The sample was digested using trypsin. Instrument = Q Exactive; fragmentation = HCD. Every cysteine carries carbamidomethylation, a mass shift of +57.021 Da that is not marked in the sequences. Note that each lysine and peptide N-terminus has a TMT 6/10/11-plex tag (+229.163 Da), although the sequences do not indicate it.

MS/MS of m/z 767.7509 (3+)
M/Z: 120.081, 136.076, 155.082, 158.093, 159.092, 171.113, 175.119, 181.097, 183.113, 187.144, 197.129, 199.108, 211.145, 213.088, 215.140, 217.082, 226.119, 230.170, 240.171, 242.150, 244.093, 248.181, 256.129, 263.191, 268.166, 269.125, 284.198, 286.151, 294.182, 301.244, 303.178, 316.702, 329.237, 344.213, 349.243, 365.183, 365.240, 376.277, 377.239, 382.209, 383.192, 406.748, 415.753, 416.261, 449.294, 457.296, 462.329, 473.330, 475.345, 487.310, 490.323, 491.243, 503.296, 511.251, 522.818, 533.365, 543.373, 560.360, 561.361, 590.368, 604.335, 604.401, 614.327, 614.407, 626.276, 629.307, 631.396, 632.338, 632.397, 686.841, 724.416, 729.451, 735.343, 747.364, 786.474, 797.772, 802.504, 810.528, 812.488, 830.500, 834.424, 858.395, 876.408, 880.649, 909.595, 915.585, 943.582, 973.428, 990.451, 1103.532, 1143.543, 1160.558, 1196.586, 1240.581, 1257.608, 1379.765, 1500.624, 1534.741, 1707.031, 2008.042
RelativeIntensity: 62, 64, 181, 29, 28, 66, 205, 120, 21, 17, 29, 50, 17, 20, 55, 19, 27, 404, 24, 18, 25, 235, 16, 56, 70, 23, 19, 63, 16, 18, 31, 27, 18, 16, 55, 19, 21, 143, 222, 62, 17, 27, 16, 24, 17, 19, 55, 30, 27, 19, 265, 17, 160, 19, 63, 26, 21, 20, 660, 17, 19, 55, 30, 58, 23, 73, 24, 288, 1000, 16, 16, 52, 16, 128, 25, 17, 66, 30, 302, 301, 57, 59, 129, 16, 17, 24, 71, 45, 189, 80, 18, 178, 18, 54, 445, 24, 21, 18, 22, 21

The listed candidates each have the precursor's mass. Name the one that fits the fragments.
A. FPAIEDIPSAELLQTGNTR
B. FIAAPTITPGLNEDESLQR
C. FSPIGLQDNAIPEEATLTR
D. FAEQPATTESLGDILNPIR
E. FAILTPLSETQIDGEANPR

Candidate B.

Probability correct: 0.99
Peak identities:
m/z 175.119: y1
m/z 303.178: y2
m/z 416.261: y3
m/z 503.296: y4
m/z 632.338: y5
m/z 747.364: y6
m/z 876.408: y7
m/z 990.451: y8
m/z 1103.532: y9
m/z 1160.558: y10
m/z 1257.608: y11
m/z 629.307: y11++
m/z 377.239: b1
m/z 490.323: b2
m/z 561.361: b3
m/z 632.397: b4
m/z 729.451: b5
m/z 830.500: b6
m/z 943.582: b7
m/z 158.093: y1-NH3
m/z 286.151: y2-NH3
m/z 614.327: y5-H2O
m/z 365.183: y6-H2O++
m/z 858.395: y7-H2O
m/z 973.428: y8-NH3
m/z 1240.581: y11-NH3
m/z 812.488: b6-H2O
m/z 349.243: a1
m/z 462.329: a2
m/z 533.365: a3
m/z 604.401: a4
m/z 802.504: a6
m/z 915.585: a7
m/z 155.082: internal PG
m/z 171.113: internal GL
m/z 181.097: internal PT-H2O
m/z 187.144: internal TI-CO
m/z 197.129: internal TI-H2O
m/z 199.108: internal PT
m/z 215.140: internal TI
m/z 217.082: internal ES
m/z 242.150: internal LQ
m/z 244.093: internal NE
m/z 256.129: internal TPG
m/z 268.166: internal PGL
m/z 382.209: internal PGLN
m/z 511.251: internal PGLNE
m/z 626.276: internal PGLNED
m/z 120.081: immonium F
m/z 230.170: tag ion